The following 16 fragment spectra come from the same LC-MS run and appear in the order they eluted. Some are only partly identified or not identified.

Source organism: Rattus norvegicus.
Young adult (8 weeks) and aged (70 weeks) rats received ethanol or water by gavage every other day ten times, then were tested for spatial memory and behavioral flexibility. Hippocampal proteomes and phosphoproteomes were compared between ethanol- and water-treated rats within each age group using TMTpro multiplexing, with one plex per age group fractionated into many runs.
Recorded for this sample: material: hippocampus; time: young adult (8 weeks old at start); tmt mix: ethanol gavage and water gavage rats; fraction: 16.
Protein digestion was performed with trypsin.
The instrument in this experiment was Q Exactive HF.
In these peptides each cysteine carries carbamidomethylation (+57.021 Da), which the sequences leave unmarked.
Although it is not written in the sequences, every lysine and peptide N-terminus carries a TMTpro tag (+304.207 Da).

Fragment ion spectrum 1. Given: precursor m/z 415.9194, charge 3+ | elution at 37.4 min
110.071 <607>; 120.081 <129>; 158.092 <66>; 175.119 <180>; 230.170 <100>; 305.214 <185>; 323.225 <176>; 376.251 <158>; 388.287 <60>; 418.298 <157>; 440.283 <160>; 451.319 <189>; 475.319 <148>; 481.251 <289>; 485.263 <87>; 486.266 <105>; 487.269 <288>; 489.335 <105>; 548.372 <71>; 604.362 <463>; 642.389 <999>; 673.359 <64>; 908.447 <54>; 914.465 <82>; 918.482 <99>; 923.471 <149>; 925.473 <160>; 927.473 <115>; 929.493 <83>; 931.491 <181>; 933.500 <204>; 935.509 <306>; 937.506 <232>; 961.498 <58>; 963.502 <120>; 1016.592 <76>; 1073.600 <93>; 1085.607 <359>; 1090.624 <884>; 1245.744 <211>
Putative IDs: no peptide assigned

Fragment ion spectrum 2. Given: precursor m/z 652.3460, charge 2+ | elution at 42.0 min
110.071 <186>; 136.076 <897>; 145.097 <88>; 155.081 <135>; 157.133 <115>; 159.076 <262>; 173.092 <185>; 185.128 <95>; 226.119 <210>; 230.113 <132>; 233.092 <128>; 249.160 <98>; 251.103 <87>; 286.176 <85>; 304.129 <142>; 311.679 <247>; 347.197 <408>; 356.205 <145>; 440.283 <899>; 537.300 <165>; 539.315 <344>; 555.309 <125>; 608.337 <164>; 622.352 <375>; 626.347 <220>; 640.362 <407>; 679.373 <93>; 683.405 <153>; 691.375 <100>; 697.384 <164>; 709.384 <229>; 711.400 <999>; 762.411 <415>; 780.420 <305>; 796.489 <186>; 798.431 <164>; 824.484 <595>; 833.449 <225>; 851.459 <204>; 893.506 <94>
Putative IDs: no confident match

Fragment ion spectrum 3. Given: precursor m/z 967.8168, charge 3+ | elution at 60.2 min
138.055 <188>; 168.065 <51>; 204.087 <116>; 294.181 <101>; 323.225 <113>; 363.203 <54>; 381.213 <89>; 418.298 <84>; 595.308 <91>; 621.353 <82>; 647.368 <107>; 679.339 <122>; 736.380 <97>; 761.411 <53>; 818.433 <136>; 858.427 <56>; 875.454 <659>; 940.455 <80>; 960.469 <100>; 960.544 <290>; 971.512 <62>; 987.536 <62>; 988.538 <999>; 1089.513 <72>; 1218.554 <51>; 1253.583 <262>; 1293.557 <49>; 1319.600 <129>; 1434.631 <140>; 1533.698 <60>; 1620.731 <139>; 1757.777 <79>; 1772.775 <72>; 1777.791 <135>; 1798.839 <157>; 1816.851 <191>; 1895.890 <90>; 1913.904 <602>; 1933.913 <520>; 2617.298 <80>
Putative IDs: none found

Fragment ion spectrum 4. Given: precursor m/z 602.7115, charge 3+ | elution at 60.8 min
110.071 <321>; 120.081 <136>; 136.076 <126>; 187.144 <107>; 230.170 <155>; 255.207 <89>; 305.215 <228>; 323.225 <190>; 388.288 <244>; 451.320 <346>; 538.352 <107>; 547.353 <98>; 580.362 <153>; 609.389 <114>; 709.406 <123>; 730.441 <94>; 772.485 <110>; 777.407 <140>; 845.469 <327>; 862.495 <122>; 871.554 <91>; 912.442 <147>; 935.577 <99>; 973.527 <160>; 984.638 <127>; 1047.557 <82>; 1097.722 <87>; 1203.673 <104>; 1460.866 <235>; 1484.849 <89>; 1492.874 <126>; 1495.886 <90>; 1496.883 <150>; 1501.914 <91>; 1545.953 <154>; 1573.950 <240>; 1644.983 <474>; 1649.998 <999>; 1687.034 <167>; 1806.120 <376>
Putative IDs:
1) RPTLQAVREK - 55%
Fragment matches:
- parent, 1806.120
- y1, 451.320
- cleaved tag, 305.215
- y2, 580.362
- b4, 772.485

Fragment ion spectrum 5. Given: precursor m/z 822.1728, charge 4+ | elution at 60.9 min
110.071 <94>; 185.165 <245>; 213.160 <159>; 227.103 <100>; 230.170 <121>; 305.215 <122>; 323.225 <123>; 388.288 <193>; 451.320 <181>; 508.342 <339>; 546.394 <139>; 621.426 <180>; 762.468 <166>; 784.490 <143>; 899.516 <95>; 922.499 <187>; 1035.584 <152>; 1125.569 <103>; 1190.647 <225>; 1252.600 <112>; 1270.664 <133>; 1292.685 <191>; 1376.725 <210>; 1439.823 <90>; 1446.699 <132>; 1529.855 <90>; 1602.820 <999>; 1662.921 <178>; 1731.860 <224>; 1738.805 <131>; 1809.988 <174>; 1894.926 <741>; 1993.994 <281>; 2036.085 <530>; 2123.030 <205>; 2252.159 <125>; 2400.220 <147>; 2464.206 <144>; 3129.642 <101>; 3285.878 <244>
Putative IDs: unidentified

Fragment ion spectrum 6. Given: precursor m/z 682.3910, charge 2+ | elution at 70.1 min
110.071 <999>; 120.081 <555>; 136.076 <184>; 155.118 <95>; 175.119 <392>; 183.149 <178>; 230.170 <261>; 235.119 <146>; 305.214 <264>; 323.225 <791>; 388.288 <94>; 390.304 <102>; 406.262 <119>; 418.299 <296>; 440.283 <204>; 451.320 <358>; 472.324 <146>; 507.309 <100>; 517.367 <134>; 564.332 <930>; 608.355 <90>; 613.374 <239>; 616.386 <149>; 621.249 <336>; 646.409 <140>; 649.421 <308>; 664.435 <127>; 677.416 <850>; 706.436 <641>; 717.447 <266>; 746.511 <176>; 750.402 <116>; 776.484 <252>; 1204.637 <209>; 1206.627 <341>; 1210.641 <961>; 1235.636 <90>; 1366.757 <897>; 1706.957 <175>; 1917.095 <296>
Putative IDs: unknown

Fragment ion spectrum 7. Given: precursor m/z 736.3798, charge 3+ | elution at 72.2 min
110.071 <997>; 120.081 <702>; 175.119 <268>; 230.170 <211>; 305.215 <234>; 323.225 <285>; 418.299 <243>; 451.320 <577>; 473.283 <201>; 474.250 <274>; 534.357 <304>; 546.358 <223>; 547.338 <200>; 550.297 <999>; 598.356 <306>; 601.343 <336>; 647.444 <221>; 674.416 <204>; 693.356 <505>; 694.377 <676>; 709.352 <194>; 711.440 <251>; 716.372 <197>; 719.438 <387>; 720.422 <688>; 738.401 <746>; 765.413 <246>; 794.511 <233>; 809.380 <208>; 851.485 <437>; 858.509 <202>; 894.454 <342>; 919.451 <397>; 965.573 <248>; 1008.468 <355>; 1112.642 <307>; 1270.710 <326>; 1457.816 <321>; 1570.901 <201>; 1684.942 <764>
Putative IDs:
1) GGMPCMGTFLLHQGIQR - 90%
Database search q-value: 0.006
Fragment matches:
- b3, 550.297
- H immonium, 110.071
- y6, 738.401
- F immonium, 120.081
- y7, 851.485
- y5, 601.343
- y1, 175.119
- cleaved tag, 305.215
- y4, 473.283

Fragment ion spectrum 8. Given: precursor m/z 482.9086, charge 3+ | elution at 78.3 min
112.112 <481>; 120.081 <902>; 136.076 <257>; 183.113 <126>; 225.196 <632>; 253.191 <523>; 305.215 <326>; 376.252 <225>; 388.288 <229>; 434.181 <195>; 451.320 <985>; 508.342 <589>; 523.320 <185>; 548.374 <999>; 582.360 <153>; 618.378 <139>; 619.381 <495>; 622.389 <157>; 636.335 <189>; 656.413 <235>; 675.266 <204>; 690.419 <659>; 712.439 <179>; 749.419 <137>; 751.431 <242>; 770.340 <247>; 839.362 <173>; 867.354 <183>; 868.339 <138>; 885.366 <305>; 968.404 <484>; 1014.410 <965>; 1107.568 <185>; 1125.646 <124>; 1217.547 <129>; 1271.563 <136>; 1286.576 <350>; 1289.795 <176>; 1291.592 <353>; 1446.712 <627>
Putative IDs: not identified

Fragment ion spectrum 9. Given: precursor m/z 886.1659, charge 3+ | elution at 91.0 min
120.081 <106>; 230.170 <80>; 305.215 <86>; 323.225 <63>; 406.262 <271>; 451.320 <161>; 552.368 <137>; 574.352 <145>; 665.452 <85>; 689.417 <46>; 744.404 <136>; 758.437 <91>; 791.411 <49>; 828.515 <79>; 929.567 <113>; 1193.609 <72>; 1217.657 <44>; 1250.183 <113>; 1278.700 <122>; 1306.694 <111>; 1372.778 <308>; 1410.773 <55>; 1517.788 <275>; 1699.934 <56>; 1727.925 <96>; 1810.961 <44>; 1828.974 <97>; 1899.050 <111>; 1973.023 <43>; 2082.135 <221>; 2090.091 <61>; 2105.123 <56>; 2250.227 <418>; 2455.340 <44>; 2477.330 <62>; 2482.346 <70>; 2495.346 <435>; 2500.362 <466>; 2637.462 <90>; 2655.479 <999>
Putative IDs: unknown

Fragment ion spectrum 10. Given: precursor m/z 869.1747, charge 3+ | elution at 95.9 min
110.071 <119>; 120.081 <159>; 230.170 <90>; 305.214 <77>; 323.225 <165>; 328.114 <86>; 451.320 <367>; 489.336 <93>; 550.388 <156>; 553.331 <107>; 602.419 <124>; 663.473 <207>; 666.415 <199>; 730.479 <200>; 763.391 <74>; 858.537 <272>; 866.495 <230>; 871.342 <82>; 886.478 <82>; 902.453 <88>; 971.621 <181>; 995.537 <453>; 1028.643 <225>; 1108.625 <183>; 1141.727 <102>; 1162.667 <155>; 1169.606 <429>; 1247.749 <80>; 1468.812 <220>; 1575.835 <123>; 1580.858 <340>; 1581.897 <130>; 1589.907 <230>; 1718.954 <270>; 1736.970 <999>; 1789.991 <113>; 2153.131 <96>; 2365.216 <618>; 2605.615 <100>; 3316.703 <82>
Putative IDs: no reliable match

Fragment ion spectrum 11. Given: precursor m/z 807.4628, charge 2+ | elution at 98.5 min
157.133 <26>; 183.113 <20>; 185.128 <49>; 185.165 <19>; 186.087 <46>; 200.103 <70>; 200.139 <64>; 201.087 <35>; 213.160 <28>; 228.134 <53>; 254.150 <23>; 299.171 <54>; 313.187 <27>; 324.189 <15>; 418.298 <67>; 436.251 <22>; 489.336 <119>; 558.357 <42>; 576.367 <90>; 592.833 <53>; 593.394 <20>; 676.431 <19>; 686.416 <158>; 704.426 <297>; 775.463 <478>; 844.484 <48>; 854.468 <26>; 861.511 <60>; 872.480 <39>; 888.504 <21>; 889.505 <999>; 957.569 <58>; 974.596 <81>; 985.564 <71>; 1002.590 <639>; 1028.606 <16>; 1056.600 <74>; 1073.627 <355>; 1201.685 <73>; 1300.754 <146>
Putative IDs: unknown

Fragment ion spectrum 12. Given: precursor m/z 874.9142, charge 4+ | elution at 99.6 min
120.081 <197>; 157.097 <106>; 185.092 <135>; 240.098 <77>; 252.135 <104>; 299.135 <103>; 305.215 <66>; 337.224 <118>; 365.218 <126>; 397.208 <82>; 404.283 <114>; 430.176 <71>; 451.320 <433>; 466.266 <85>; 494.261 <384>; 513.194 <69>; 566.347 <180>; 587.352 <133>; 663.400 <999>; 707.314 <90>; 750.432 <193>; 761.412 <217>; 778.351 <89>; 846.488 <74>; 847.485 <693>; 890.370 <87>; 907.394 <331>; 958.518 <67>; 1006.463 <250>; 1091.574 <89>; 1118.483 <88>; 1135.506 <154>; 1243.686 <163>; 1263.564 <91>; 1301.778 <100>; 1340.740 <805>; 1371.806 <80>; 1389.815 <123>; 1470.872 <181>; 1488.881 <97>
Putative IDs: unassigned

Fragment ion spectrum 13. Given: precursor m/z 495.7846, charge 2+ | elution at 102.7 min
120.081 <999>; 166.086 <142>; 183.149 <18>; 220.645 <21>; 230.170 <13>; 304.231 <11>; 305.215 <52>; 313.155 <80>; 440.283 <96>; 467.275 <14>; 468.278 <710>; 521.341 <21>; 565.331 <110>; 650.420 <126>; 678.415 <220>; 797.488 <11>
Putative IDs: unidentified

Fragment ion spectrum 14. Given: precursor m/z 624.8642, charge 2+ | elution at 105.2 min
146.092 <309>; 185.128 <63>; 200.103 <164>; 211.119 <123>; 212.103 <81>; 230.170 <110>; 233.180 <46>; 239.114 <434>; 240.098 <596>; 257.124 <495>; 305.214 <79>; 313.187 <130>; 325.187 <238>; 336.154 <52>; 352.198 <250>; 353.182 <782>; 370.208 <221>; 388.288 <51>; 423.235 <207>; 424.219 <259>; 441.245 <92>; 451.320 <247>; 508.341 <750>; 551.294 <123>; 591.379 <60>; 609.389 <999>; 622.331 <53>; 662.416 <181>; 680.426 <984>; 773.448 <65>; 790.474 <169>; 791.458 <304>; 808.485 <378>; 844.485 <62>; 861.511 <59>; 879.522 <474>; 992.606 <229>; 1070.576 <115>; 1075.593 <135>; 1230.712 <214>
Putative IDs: unidentified

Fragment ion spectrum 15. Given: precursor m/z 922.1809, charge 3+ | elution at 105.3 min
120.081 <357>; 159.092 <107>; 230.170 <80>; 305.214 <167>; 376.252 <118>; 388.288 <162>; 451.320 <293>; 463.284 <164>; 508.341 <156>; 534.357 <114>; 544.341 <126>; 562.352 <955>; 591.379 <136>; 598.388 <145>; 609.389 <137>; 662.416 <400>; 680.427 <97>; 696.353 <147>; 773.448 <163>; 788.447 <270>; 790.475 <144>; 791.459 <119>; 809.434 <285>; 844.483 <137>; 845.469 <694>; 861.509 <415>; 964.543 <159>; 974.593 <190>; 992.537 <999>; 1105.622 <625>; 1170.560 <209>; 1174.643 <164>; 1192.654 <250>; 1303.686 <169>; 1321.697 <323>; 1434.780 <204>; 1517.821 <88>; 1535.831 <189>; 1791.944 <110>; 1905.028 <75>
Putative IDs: no confident match

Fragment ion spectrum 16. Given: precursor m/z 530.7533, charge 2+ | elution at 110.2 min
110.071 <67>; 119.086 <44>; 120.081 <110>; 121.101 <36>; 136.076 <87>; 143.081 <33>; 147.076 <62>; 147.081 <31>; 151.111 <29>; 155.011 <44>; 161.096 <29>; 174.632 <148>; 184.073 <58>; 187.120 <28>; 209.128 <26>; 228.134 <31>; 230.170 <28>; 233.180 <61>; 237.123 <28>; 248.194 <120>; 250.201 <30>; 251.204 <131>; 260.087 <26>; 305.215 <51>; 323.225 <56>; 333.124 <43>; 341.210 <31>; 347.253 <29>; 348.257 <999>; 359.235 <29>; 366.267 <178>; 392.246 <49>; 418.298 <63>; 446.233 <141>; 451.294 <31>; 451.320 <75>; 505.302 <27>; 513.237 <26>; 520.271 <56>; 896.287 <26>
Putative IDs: none found